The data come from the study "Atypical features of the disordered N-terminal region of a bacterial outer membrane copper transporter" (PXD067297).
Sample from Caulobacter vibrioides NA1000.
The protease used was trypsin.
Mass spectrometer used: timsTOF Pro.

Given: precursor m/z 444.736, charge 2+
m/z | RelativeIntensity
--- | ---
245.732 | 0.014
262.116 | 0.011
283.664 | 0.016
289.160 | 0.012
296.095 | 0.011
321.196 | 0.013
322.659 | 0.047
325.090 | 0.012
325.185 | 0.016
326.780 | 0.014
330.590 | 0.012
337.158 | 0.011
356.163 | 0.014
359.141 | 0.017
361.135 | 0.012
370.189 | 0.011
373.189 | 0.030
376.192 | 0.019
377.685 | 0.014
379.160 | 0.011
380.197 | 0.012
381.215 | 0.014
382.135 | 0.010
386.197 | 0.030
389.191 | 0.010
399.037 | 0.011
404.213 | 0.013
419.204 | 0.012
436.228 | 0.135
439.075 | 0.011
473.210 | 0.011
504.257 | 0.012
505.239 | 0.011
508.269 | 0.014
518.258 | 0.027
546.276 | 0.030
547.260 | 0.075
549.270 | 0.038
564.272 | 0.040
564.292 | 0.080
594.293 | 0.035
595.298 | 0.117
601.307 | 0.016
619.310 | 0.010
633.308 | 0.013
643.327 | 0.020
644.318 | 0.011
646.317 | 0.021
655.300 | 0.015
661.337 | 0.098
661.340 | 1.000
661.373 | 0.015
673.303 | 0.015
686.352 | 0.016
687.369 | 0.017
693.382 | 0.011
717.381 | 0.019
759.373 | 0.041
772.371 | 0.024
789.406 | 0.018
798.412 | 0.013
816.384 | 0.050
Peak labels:
internal-FGG: 262.116
y3: 289.160
y6-NH3++: 322.659
b3: 325.185
internal-PQF: 373.189
y4-NH3: 419.204
y4: 436.228
y5-NH3: 547.260
y5: 564.292
y6-NH3: 644.318
y6: 661.340
y7-NH3: 772.371
y7: 789.406
Call: VQPQFGGR - confident, 99%
PTMs: none
Elemental formula: C39H61N13O11
Matched intensity: 59%
Bonds covered: 5 of 7
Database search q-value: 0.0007
Source protein: ATP-grasp domain protein (CCNA_03848, A0A0H3CDC5)
Location: 205-212
Observed mass: 887.457 Da
Order not fixed by the main ion series: G6-R8